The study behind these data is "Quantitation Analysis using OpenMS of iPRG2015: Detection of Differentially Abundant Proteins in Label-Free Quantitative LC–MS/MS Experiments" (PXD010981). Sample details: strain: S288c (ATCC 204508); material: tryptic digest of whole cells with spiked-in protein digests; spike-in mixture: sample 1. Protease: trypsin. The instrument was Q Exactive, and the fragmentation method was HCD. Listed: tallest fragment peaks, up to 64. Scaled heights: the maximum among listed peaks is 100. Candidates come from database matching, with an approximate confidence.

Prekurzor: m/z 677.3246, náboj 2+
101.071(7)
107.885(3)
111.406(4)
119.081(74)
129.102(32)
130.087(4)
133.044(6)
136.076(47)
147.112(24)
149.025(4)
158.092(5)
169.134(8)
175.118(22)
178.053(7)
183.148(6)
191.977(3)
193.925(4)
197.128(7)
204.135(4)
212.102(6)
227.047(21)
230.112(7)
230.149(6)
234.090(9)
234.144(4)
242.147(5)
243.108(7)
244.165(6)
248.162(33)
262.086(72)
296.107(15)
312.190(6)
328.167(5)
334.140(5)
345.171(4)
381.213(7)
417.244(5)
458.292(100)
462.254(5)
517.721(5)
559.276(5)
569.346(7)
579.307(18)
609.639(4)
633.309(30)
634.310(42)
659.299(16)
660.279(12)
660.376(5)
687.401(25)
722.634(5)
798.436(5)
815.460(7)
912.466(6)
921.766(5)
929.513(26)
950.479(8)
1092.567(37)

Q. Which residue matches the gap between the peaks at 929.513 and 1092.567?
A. The interval measures 163.054 and matches tyrosine (Y), residue mass 163.063.

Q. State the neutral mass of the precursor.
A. Multiplying (m/z − 1.00728) by 2 gives a neutral mass of 1352.635 Da.

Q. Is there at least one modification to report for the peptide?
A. Yes, it is modified: carbamidomethylation on C2.

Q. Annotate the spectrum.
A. 147.11 (y1); 248.16 (y2); 458.29 (y4); 687.40 (y6); 815.46 (y7); 929.51 (y8); 1092.57 (y9); 262.09 (b2); 129.10 (y1-H2O); 130.09 (y1-NH3); 230.15 (y2-H2O); 798.44 (y7-NH3); 912.47 (y8-NH3); 234.09 (a2); 212.10 (internal QT-H2O); 230.11 (internal QT); 243.11 (internal NQ); 312.19 (internal PIT); 101.07 (immonium Q); 133.04 (immonium C(cam)); 136.08 (immonium Y)

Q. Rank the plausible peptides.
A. TC[+57.0215]YNQTQPITK (confident)

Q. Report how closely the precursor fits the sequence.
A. By calculation the m/z is 677.3270, which means an error of -3.5 ppm.

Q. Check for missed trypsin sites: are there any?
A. Zero.

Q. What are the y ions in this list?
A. y1, y2, y4, y6, y7, y8 and y9.